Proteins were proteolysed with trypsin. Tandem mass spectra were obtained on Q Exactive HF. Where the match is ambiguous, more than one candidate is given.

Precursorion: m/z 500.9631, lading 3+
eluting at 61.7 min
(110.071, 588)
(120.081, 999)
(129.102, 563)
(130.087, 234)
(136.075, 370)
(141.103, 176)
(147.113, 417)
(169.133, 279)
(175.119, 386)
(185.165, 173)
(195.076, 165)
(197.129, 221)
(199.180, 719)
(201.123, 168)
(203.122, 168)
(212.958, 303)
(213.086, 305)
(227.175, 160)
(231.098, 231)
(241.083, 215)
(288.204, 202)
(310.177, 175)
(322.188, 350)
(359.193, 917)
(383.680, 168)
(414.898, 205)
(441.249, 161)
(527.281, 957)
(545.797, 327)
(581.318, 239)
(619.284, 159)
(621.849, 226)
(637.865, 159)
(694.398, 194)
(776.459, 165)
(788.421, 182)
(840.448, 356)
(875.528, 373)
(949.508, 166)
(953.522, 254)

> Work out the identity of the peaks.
[(147.113, "y1"), (359.193, "y3"), (527.281, "y5"), (840.448, "y8"), (953.522, "y9"), (545.797, "y10²⁺"), (581.318, "y11²⁺"), (637.865, "y12²⁺"), (694.398, "y13²⁺"), (227.175, "b2"), (776.459, "b7"), (875.528, "b8"), (129.102, "y1-H2O"), (130.087, "y1-NH3"), (199.180, "a2"), (169.133, "internal VP-CO"), (197.129, "internal VP"), (213.086, "internal PD"), (322.188, "internal LAH"), (110.071, "immonium H")]

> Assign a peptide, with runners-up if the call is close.
ILLAHIDVVPAPDK
Chance of being right: 0.99
Runners-up: none close

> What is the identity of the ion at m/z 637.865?
m/z 637.865 corresponds to y12²⁺, i.e. the last 12 residues (LAHIDVVPAPDK), charge 2+.